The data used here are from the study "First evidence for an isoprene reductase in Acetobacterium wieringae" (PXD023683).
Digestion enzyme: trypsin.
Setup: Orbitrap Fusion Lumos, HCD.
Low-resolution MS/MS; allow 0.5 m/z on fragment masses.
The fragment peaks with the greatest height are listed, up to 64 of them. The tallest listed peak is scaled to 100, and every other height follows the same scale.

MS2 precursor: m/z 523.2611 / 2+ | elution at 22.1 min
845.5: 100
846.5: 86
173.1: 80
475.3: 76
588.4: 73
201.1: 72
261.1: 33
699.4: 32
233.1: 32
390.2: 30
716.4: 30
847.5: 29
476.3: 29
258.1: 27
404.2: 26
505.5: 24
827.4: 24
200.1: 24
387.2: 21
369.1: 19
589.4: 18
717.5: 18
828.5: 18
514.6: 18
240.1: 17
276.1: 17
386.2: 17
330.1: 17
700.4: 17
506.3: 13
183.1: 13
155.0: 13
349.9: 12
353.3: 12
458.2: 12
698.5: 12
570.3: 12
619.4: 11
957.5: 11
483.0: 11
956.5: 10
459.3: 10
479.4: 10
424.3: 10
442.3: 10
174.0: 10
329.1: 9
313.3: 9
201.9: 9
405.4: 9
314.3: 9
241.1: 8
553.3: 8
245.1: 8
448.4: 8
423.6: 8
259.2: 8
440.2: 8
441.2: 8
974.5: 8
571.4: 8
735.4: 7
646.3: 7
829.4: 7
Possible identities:
1. AEEQLAQEK (99%)
Modifications: none | Molecular formula: C43H72N12O18 | Error: -1.1 ppm | Share of listed intensity explained: 52% | Bond coverage: 7 of 8 | Observed mass: 1044.508 Da
Fragment annotation: a2+ 173.1; b2-H2O+ 183.1; b2+ 201.1; y2-H2O+ 258.1; y2+ 276.1; b3+ 330.1; y3-NH3+ 387.2; y3+ 404.2; b4-H2O+ 440.2; b4+ 458.2; y4+ 475.3; y4+ isotope 476.3; b5-H2O+ 553.3; y5+ 588.4; y5+ isotope 589.4; y6-NH3+ 699.4; y6-NH3+ isotope 700.4; y6+ 716.4; y7+ 845.5; y8-H2O+ 956.5; y8-NH3+ 957.5; y8+ 974.5